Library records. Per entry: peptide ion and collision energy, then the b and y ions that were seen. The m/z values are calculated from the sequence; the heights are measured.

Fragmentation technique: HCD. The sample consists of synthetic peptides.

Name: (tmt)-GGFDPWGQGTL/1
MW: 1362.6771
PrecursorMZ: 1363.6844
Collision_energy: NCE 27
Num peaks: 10
491.282 30 b3
606.308 999 b4
703.361 20 b5
758.383 150 y7
873.410 10 y8
889.441 120 b6
946.462 50 b7
1074.521 130 b8
1131.542 50 b9
1232.590 70 b10

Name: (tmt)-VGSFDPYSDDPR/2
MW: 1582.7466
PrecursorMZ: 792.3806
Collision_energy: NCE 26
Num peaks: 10
175.119 20 y1
272.172 999 y2
329.239 30 b1
387.199 20 y3
620.361 10 b4
735.387 290 b5
849.374 130 y7
1197.562 30 b9
1255.523 10 y11
1312.589 480 b10

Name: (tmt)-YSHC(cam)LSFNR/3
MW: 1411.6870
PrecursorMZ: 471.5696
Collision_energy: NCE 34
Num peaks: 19
175.119 280 y1
289.162 60 y2
309.166 320 b3²⁺
389.181 460 b4²⁺
393.234 150 b1
398.692 40 y6²⁺
436.230 180 y3
445.723 50 b5²⁺
467.222 40 y7²⁺
480.266 559 b2
489.239 110 b6²⁺
510.738 10 y8²⁺
523.262 999 y4
562.773 30 b7²⁺
617.324 519 b3
619.795 20 b8²⁺
636.346 629 y5
777.355 20 b4
796.377 380 y6

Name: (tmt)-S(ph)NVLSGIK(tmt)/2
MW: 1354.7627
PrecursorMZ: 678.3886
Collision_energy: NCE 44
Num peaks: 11
376.276 999 y1
397.169 160 b1
489.360 170 y2
511.211 40 b2
546.381 400 y3
610.280 80 b3
633.413 539 y4
723.364 20 b4
746.497 250 y5
845.566 50 y6
959.609 50 y7

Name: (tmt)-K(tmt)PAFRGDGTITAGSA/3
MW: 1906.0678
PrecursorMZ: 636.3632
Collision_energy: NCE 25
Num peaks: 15
177.087 540 y2
234.108 297 y3
294.218 270 b1²⁺
305.146 135 y4
406.193 162 y5
587.428 54 b1
615.872 378 b7²⁺
677.346 54 y8
694.906 81 b9²⁺
751.448 540 b10²⁺
801.972 756 b11²⁺
837.491 810 b12²⁺
866.001 999 b13²⁺
909.517 81 b14²⁺
1320.654 54 y14

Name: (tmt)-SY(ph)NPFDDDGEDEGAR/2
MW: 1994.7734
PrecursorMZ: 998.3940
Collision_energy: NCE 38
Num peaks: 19
175.119 430 y1
246.156 70 y2
303.178 460 y3
317.202 280 b1
432.220 999 y4
547.247 150 y5
560.232 140 b2
674.275 619 b3
733.311 909 y7
771.328 60 b4
848.338 420 y8
918.396 110 b5
963.365 340 y9
1033.423 240 b6
1078.392 80 y10
1148.450 100 b7
1263.477 170 b8
1322.513 210 y12
1821.669 40 b14

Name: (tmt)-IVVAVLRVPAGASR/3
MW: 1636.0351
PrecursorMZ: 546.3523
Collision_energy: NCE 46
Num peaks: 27
175.119 370 y1
262.151 30 y2
279.653 30 y6²⁺
333.188 20 y3
343.254 340 b1
390.210 100 y4
407.238 20 y8²⁺
442.323 539 b2
461.247 190 y5
463.780 30 y9²⁺
490.845 150 b7²⁺
540.379 70 b8²⁺
541.391 659 b3
548.833 30 y11²⁺
558.299 819 y6
598.367 50 y12²⁺
612.428 999 b4
624.424 20 b10²⁺
647.901 120 y13²⁺
652.934 110 b11²⁺
657.368 320 y7
688.453 50 b12²⁺
711.497 480 b5
731.969 50 b13²⁺
824.581 110 b6
926.553 20 y9
1096.659 20 y11

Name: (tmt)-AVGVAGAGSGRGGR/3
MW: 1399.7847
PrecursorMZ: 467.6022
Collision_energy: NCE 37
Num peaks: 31
175.119 280 y1
232.140 20 y2
251.646 60 y5²⁺
289.162 180 y3
295.162 50 y6²⁺
301.207 290 b1
323.673 100 y7²⁺
359.191 90 y8²⁺
387.702 170 y9²⁺
400.276 170 b2
423.220 190 y10²⁺
457.297 859 b3
472.755 110 y11²⁺
501.265 450 y12²⁺
502.284 90 y5
550.800 559 y13²⁺
556.366 999 b4
556.822 100 b11²⁺
585.333 30 b12²⁺
589.316 40 y6
613.844 290 b13²⁺
627.403 280 b5
646.338 130 y7
684.424 509 b6
717.375 50 y8
755.461 70 b7
774.397 110 y9
812.483 50 b8
845.434 130 y10
944.502 30 y11
1001.523 40 y12

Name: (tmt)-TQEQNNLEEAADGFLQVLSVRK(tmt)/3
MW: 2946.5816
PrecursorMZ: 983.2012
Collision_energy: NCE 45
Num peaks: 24
331.218 659 b1
376.276 849 y1
459.276 819 b2
532.377 80 y2
586.390 70 y8²⁺
588.319 949 b3
631.445 70 y3
716.378 759 b4
718.477 160 y4
745.948 30 y11²⁺
830.421 689 b5
831.561 180 y5
930.630 220 y6
944.464 999 b6
1057.548 250 b7
1171.772 200 y8
1186.590 240 b8
1315.633 100 b9
1318.841 50 y9
1375.862 360 y10
1386.670 50 b10
1490.889 50 y11
1561.926 70 y12
1632.964 40 y13

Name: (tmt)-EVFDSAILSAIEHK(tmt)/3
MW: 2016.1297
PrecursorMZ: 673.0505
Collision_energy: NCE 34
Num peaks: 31
257.171 490 y2²⁺
321.692 200 y3²⁺
359.213 70 b1
376.276 639 y1
378.234 270 y4²⁺
413.753 180 y5²⁺
457.269 280 y6²⁺
458.281 100 b2
513.335 969 y2
513.811 180 y7²⁺
570.353 40 y8²⁺
605.350 50 b3
642.377 809 y3
649.388 40 y10²⁺
720.377 180 b4
755.461 390 y4
780.435 20 y12²⁺
807.409 170 b5
821.438 40 b13²⁺
826.498 210 y5
829.969 20 y13²⁺
878.446 999 b6
913.530 380 y6
991.530 529 b7
1026.615 130 y7
1104.614 100 b8
1139.699 20 y8
1191.646 50 b9
1262.683 40 b10
1375.767 20 b11
1504.810 40 b12

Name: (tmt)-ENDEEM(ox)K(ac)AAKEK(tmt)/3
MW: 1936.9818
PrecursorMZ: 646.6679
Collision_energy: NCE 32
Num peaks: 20
317.210 270 y3²⁺
352.729 390 y4²⁺
376.276 599 y1
388.247 120 y5²⁺
473.300 160 y6²⁺
505.318 999 y2
546.818 210 y7²⁺
582.258 180 b7²⁺
588.283 230 b3
611.339 160 y8²⁺
617.777 110 b8²⁺
633.413 789 y3
675.860 100 y9²⁺
704.450 959 y4
717.325 190 b4
775.488 519 y5
781.864 180 b11²⁺
846.368 430 b5
993.403 200 b6
1234.546 170 b8